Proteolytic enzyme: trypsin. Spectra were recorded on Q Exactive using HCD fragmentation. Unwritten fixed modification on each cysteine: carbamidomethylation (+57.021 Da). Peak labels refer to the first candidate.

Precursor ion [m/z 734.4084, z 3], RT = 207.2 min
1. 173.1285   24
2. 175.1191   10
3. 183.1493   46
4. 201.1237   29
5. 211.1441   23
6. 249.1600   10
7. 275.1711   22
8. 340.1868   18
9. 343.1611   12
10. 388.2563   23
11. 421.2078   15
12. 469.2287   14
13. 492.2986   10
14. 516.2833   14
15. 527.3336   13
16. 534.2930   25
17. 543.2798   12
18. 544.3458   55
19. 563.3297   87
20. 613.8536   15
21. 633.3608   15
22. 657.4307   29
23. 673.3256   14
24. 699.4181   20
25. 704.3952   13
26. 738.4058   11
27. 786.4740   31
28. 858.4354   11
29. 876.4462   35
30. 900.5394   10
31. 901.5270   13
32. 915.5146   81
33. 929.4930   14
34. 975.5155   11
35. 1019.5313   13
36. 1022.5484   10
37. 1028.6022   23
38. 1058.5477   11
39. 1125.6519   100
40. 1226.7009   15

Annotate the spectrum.
275.1711 → y(3)
388.2563 → y(4)
544.3458 → y(6)
657.4307 → y(7)
786.4740 → y(8)
915.5146 → y(9)
1028.6022 → y(10)
1125.6519 → y(11)
563.3297 → y(11)++
1226.7009 → y(12)
613.8536 → y(12)++
201.1237 → b(2)
421.2078 → b(4)
534.2930 → b(5)
633.3608 → b(6)
704.3952 → b(7)
876.4462 → b(9)
975.5155 → b(10)
516.2833 → b(5)-H2O
858.4354 → b(9)-H2O
1058.5477 → b(11)-H2O
173.1285 → a(2)
183.1493 → internal-PI-CO
211.1441 → internal-PI
340.1868 → internal-PIE
343.1611 → internal-VAGD
469.2287 → internal-PIEE

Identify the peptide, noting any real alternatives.
1. VTYGIVAGDVTPIEEIGVIGAK (very high)

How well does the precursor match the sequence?
The calculated m/z equals 734.4070; accordingly, the error equals +1.9 ppm.

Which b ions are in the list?
b2, b4, b5, b6, b7, b9 and b10.

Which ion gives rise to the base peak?
m/z 1125.6519 is assigned as y(11), that is, the last 11 residues (PIEEIGVIGAK), charge 1+.